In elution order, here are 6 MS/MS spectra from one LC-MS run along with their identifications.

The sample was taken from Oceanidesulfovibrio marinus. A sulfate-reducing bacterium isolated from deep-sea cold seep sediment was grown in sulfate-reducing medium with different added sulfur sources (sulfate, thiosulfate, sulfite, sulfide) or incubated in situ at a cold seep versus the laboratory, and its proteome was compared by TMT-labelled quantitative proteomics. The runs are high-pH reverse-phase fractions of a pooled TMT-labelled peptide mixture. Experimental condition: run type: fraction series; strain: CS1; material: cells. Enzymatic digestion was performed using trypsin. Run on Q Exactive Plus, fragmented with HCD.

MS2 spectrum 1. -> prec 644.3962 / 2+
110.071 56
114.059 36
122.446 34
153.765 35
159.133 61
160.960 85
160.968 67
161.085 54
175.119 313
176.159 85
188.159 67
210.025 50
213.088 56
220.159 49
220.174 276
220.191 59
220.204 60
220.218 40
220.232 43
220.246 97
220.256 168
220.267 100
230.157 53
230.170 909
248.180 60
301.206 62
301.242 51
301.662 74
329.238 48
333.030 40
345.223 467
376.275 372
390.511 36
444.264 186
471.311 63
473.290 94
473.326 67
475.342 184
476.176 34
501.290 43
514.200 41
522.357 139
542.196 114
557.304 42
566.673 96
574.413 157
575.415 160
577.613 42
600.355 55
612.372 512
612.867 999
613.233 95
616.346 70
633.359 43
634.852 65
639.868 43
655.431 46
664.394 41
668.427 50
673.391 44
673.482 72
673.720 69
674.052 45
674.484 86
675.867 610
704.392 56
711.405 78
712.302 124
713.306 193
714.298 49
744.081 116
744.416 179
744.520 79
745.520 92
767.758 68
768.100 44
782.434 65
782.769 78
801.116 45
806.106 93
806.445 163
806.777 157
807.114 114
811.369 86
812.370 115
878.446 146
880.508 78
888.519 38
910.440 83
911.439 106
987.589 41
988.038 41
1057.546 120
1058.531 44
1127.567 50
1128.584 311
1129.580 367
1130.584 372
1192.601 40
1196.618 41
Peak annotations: [(230.170, "tag ion"), (376.275, "y1"), (473.326, "y2"), (471.311, "b3"), (301.206, "b1"), (704.392, "y4"), (655.431, "b5"), (633.359, "y3"), (987.589, "y7"), (888.519, "y6")]
Ranking:
* [TMT6plex]-AVAIAC[Carbamidomethyl]PK[TMT6plex] 90%
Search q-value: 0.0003

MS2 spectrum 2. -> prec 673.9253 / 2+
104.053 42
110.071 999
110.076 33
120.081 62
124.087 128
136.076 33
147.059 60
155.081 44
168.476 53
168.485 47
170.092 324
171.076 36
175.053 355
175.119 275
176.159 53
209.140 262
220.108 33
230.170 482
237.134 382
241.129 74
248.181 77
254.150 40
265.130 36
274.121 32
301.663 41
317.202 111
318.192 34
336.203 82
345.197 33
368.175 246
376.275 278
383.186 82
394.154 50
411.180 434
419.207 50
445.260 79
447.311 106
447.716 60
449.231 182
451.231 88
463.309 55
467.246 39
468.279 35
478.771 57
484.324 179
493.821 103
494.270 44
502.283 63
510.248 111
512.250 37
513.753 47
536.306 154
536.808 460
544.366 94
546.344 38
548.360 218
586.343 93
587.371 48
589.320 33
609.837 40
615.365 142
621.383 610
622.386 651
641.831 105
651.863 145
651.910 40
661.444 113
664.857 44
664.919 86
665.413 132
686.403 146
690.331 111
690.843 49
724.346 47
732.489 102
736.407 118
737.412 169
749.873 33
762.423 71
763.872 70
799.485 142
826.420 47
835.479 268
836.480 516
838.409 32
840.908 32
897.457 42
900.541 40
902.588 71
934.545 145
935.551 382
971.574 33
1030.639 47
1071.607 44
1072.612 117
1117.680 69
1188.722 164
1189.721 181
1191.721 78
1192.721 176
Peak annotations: [(230.170, "tag ion"), (376.275, "y1"), (548.360, "y3"), (686.403, "b5"), (799.485, "b6"), (615.365, "b4"), (665.413, "precursor-NH3++"), (661.444, "y4"), (317.202, "b1"), (447.311, "y2"), (732.489, "y5"), (664.919, "precursor-H2O++"), (445.260, "b2"), (902.588, "y7"), (502.283, "b3"), (587.371, "a4"), (1030.639, "y8"), (900.541, "b7"), (971.574, "b8")]
Ranking:
* [TMT6plex]-SQGLAITAK[TMT6plex] 90%
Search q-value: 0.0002

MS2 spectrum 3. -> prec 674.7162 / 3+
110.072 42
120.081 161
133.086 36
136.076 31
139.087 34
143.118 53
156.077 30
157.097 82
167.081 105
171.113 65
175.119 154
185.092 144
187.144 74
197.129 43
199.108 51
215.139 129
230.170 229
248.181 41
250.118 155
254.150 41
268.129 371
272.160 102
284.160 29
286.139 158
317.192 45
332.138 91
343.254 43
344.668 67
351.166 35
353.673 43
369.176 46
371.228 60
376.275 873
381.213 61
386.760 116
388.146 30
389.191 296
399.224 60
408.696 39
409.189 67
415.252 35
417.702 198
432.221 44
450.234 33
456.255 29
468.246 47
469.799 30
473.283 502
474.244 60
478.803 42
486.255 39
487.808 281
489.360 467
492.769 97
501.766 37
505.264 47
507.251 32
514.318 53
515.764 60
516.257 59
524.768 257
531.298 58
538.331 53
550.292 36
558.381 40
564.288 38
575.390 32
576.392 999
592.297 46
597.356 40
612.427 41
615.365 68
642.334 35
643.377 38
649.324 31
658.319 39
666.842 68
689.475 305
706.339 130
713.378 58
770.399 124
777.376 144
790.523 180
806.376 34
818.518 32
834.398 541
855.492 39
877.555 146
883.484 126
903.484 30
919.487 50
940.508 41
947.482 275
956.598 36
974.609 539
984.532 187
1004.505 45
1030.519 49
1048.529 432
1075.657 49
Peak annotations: [(576.392, "y3"), (376.275, "y1"), (834.398, "b6"), (974.609, "y7"), (489.360, "y2"), (1048.529, "b8"), (268.129, "internal TPS-H2O"), (689.475, "y4"), (487.808, "y7++"), (947.482, "b7"), (230.170, "tag ion"), (984.532, "b8-CH4SO"), (790.523, "y5"), (286.139, "internal TPS"), (877.555, "y6"), (185.092, "internal PS"), (777.376, "b5"), (706.339, "b4"), (215.139, "internal LT"), (883.484, "b7-CH4SO"), (770.399, "b6-CH4SO"), (386.760, "y5-H2O++"), (167.081, "internal PS-H2O"), (272.160, "internal GLT"), (157.097, "internal PS-CO"), (187.144, "internal LT-CO"), (171.113, "internal GL"), (399.224, "internal LTPS"), (713.378, "b5-CH4SO"), (538.331, "y8++"), (143.118, "internal GL-CO"), (199.108, "internal TP"), (919.487, "a7"), (1075.657, "y8"), (1030.519, "b8-H2O"), (505.264, "b2"), (592.297, "b3"), (197.129, "internal LT-H2O"), (478.803, "y7-H2O++"), (254.150, "internal GLT-H2O"), (558.381, "y3-H2O"), (486.255, "internal PSTLS"), (956.598, "y7-H2O"), (415.252, "internal TLSL")]
Ranking:
* [TMT6plex]-M[Oxidation]QSNAGLTPSTLSLK[TMT6plex] 99%
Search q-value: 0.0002

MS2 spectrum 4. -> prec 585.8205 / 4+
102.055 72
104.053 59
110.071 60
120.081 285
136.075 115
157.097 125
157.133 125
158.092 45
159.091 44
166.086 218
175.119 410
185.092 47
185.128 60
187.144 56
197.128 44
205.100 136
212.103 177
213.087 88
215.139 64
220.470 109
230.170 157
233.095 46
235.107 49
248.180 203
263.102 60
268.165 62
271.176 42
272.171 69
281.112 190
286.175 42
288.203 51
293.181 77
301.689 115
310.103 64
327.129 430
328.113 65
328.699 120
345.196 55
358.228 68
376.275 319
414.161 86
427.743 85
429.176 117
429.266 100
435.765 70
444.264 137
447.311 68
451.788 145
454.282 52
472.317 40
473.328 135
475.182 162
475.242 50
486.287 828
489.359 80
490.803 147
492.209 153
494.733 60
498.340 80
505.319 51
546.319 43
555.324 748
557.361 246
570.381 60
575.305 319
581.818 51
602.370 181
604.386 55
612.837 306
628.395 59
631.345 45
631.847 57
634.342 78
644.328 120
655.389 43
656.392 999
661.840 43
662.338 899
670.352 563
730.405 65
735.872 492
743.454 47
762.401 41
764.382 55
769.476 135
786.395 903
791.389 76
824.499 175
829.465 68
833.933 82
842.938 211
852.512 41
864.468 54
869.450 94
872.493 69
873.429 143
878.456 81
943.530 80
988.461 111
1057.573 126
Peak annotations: [(656.392, "b6"), (786.395, "y13++"), (486.287, "b4"), (555.324, "y9++"), (670.352, "y11++"), (735.872, "y12++"), (175.119, "y1"), (612.837, "y10++"), (842.938, "y14++"), (824.499, "y7"), (230.170, "tag ion"), (490.803, "y8++"), (205.100, "internal TM-CO"), (769.476, "b7"), (157.097, "internal GV"), (157.133, "internal AL-CO"), (429.266, "b3"), (869.450, "y15-H2O++"), (833.933, "y14-H2O++"), (878.456, "y15++"), (498.340, "y4"), (102.055, "immonium E"), (358.228, "b2"), (215.139, "internal LT"), (268.165, "internal ALT-H2O"), (185.128, "internal AL"), (104.053, "immonium M"), (628.395, "a6"), (187.144, "internal LT-CO"), (288.203, "y2"), (233.095, "internal TM"), (158.092, "y1-NH3"), (197.128, "internal LT-H2O"), (661.840, "y11-NH3++"), (546.319, "y9-H2O++"), (286.175, "internal ALT"), (271.176, "y2-NH3"), (852.512, "b8-H2O")]
Ranking:
* [TMT6plex]-GAAGVALTMDDERPQTPLIR 99%
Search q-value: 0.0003

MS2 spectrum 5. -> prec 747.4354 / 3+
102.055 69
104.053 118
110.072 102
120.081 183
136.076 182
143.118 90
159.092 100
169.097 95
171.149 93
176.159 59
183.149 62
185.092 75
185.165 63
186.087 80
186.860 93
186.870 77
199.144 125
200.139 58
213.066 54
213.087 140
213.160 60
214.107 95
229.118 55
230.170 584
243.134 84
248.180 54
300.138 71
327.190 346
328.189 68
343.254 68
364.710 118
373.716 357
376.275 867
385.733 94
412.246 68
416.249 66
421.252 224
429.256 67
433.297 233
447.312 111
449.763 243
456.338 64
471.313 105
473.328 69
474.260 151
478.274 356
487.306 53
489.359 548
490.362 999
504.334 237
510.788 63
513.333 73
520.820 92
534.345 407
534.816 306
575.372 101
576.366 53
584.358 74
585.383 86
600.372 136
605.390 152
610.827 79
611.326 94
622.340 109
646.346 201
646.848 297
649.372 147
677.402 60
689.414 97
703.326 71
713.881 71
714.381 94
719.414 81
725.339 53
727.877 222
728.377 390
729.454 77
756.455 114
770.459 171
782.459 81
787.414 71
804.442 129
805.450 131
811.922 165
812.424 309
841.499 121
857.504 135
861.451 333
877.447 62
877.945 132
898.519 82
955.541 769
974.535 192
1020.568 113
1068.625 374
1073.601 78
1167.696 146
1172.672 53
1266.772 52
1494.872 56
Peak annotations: [(376.275, "y1"), (955.541, "b8"), (230.170, "tag ion"), (534.345, "y3"), (1068.625, "b9"), (373.716, "y5++"), (861.451, "y6"), (433.297, "y2"), (974.535, "y7"), (770.459, "b5"), (649.372, "y4"), (1167.696, "b10"), (841.499, "b6"), (364.710, "y5-H2O++"), (585.383, "b3"), (898.519, "b7"), (186.087, "internal AGG"), (1073.601, "y8"), (102.055, "immonium E"), (328.189, "internal VLD"), (343.254, "b1"), (456.338, "b2"), (1494.872, "b13"), (1172.672, "y9"), (1266.772, "b11")]
Ranking:
* [TMT6plex]-LLEGQAGGIVVLDPDTGK[TMT6plex] 99%
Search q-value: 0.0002

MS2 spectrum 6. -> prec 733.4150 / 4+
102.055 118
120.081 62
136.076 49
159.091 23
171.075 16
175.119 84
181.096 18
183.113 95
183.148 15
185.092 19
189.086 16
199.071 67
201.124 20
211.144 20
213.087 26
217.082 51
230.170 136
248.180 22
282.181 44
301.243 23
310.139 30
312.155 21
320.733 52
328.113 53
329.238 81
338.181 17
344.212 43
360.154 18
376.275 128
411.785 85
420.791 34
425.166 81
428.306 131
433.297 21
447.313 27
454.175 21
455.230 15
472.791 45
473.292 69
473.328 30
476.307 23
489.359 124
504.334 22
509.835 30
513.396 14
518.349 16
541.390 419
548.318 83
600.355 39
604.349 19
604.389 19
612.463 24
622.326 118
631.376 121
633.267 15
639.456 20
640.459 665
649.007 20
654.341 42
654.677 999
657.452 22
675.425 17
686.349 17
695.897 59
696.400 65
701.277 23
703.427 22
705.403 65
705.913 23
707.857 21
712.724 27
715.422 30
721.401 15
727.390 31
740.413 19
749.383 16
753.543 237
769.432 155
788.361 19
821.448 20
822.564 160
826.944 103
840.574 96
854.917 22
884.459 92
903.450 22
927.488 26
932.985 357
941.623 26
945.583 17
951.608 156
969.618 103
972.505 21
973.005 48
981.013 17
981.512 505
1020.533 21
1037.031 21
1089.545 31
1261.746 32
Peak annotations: [(654.677, "y15+++"), (640.459, "b4"), (981.512, "y15++"), (541.390, "b3"), (932.985, "y14++"), (753.543, "b5"), (822.564, "b6-H2O"), (951.608, "b7-H2O"), (769.432, "y11++"), (230.170, "tag ion"), (428.306, "b2"), (631.376, "y9++"), (622.326, "y14+++"), (102.055, "immonium E"), (826.944, "y12++"), (969.618, "b7"), (840.574, "b6"), (183.113, "internal LS-H2O"), (884.459, "y13++"), (175.119, "y1"), (548.318, "y4"), (425.166, "internal PPDD"), (329.238, "b1"), (199.071, "internal SE-H2O"), (696.400, "y10++ isotope"), (120.081, "immonium F"), (695.897, "y10++"), (328.113, "internal PDD"), (217.082, "internal SE"), (136.076, "immonium Y"), (973.005, "y15-NH3++"), (1261.746, "y9"), (1089.545, "y17++"), (310.139, "internal PPD"), (509.835, "y6++"), (213.087, "internal PD"), (941.623, "a7"), (612.463, "a4"), (701.277, "internal PPDDFE"), (301.243, "a1"), (1037.031, "y16-H2O++"), (972.505, "y15-H2O++"), (201.124, "internal LS"), (211.144, "internal PI"), (185.092, "internal PD-CO"), (338.181, "y2"), (189.086, "internal SE-CO"), (183.148, "internal PI-CO"), (513.396, "a3")]
Ranking:
* [TMT6plex]-VVLVLSEPPDDFEGGEIK[TMT6plex]PIYR 99%
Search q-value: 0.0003